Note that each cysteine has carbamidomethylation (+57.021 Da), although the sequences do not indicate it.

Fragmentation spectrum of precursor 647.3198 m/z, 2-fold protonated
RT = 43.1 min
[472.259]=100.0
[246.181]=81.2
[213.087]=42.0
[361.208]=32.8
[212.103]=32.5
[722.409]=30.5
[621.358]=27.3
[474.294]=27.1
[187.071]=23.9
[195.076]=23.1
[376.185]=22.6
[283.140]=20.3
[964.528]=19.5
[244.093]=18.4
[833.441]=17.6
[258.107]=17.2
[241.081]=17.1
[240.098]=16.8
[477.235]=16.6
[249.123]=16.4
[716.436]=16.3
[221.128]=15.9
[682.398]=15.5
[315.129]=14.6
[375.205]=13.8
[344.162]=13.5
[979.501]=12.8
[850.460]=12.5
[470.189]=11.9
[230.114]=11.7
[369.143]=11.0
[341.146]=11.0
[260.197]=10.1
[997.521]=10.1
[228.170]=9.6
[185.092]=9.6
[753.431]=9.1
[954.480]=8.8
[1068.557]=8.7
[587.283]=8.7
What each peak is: 246.181 [y_2], 361.208 [y_3], 474.294 [y_4], 621.358 [y_5], 722.409 [y_6], 850.460 [y_7], 979.501 [y_8], 187.071 [b_2], 315.129 [b_3], 228.170 [y_2-H2O], 833.441 [y_7-NH3], 376.185 [int(FLD)], 477.235 [int(TFLD)]
First choice: ADQEQTFLDVK, almost certain, 99%
Modified residues: none
Calculated mass: 1292.6248 Da
Backbone bonds with an ion: 8 of 10
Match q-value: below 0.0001
From protein: Uncharacterized protein (LMXM_27_2170, E9AZC3)
Position in protein: 1040-1050
Neutral mass: 1292.625 Da

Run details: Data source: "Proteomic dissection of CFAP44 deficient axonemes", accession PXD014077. The sample derives from Leishmania mexicana MHOM/GT/2001/U1103. Sample conditions: strain: MHOM/GT/2001/U1103 Cas9 T7; material: flagellar skeletons (axonemes) of promastigotes; genotype: parental (Cas9 T7); extract: detergent- and salt-insoluble flagellar skeleton fraction. The peptides come from proteins digested with trypsin. Fragment spectra were generated by HCD and measured on Q Exactive.